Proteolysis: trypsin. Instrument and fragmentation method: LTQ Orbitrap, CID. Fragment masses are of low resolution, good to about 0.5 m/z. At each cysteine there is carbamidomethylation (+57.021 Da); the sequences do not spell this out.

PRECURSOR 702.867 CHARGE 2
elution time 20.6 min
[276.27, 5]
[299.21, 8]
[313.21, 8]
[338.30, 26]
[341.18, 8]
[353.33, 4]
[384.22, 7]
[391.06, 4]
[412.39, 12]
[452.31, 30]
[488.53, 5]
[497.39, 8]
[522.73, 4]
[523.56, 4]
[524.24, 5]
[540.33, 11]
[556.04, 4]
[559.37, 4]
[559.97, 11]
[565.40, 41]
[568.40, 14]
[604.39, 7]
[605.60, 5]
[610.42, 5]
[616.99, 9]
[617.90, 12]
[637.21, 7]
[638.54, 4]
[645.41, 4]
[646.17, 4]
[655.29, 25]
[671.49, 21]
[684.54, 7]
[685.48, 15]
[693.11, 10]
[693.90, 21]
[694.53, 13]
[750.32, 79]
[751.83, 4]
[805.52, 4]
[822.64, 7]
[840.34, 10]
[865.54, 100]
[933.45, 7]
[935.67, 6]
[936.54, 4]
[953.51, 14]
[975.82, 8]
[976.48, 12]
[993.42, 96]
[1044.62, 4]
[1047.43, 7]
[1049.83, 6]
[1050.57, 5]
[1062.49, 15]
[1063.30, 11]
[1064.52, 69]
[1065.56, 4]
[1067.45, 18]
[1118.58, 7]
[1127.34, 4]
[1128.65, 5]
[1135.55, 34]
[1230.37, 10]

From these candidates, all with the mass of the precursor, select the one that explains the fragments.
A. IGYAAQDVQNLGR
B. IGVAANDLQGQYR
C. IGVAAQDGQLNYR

C (IGVAAQDGQLNYR). Matches (b and y ions) = 4 for A, 13 for B and 21 for C.

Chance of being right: 0.99
Peak annotations:
313.21 a4
338.30 y2
341.18 b4
384.22 a5
412.39 b5
452.31 y3
497.39 y8(2+)
540.33 b6
565.40 y4
568.40 y10(2+)
617.90 y11(2+)
655.29 b7
693.90 precursor-H2O(2+)
750.32 y6
840.34 b9
865.54 y7
953.51 b10
976.48 y8-NH3
993.42 y8
1047.43 y9-NH3
1050.57 b11-NH3
1064.52 y9
1065.56 y9+i
1067.45 b11
1118.58 y10-NH3
1135.55 y10
1230.37 b12